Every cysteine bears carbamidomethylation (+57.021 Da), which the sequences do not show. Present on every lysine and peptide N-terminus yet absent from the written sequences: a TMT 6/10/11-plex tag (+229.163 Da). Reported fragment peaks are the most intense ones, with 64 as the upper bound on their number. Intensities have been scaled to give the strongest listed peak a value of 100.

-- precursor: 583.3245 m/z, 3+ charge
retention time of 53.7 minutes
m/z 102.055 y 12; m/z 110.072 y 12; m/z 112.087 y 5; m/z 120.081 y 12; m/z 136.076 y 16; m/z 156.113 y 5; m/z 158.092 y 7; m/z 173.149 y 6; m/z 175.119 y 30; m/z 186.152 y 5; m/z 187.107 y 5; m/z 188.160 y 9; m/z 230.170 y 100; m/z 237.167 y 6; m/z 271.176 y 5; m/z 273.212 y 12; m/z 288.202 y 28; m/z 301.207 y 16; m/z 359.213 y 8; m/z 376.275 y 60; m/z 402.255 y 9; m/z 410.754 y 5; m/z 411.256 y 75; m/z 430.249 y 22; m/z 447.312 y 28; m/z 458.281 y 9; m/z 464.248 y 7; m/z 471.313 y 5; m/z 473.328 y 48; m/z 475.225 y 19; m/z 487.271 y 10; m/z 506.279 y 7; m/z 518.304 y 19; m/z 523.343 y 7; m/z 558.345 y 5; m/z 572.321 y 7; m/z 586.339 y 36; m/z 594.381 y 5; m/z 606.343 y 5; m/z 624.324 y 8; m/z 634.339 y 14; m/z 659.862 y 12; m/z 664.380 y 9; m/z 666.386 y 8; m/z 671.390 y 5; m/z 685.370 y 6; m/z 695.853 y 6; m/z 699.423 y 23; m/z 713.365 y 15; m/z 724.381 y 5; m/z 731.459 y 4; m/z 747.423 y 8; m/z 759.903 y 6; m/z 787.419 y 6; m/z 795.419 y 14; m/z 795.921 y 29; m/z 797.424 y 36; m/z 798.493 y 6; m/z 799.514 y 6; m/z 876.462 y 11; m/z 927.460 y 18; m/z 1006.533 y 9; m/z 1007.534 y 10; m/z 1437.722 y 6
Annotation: none
Putative peptide: unassigned

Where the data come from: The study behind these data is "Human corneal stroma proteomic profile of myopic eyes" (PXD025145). The sample derives from Homo sapiens. Sample details: run type: fraction series; material: corneal stroma tissue (surgical lenticule); clinical group: myopia; tmt channels: low myopia (3 pools) and high myopia (3 pools); fraction: fraction 5. Peptides were generated by digestion with trypsin. MS/MS on Q Exactive, fragmentation by HCD.